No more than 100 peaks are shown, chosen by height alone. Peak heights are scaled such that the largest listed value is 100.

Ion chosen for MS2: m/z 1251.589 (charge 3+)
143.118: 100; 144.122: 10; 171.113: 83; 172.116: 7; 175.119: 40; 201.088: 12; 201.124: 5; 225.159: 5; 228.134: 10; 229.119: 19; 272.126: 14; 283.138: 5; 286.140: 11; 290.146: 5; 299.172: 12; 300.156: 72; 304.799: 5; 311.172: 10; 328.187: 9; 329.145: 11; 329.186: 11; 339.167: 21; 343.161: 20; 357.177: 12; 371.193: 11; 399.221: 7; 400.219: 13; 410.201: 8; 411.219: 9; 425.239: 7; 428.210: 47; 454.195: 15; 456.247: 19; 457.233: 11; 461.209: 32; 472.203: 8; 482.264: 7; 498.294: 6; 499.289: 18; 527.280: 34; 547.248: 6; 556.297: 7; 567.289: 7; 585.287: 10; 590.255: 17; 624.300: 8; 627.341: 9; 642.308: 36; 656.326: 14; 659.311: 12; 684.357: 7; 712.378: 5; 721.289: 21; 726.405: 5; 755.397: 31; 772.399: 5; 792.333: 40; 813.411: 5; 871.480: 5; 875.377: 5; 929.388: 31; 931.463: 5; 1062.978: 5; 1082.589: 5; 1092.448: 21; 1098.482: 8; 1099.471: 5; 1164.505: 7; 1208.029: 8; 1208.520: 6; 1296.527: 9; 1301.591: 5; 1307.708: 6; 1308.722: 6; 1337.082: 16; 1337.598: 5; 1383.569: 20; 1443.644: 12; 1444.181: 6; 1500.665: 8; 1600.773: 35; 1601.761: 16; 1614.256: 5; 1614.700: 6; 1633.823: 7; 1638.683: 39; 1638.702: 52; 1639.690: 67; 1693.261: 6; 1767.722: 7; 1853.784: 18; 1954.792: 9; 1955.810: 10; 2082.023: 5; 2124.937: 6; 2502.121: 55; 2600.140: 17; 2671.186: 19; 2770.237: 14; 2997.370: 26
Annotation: 143.118 -> a2; 144.122 -> a2 isotope; 171.113 -> b2; 172.116 -> b2 isotope; 175.119 -> y1; 201.088 -> EA internal; 201.124 -> VE-CO internal; 228.134 -> AGV internal; 229.119 -> VE internal; 272.126 -> GVD internal; 286.140 -> DVA internal; 290.146 -> y2; 300.156 -> b3; 328.187 -> VDI internal; 343.161 -> AGVD internal; 357.177 -> VEAG internal; 371.193 -> b4; 399.221 -> IDVA internal; 400.219 -> a5; 410.201 -> b5-H2O; 428.210 -> b5; 461.209 -> y4; 499.289 -> a6; 527.280 -> b6; 547.248 -> PSASGF internal; 590.255 -> y5; 624.300 -> b7-H2O; 642.308 -> b7; 721.289 -> y6; 755.397 -> b8; 792.333 -> y7; 875.377 -> y16-NH3++; 929.388 -> y8; 1062.978 -> y20++; 1082.589 -> b11; 1092.448 -> y9; 1098.482 -> y21++; 1296.527 -> y11; 1383.569 -> y12; 1638.702 -> y15; 1853.784 -> y17; 2124.937 -> y20; 2600.140 -> y25; 2671.186 -> y26; 2770.237 -> y27
Likeliest peptide: AVEAGVDIIDVAVSSMAGLTSQPSASGFYHAMEGNDR [99%]
PTMs: none; Chemical formula: C159H250N44O57S2; Theoretical neutral mass: 3751.7458 Da; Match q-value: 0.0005; From protein: Pyruvate carboxylase (pyc, Q9KWU4); Position in protein: 756-792; Stretches of unproven order: A1-V2, I9-D10, V13-M16, G18-T20, S21-Q22, P23-A25, G27-F28, G34-N35

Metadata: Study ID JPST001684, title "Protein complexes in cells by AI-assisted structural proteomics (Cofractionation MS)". Sample organism: Bacillus subtilis subsp. subtilis str. 168. Proteins were subjected to digestion with trypsin. Note that the instrument was Q Exactive.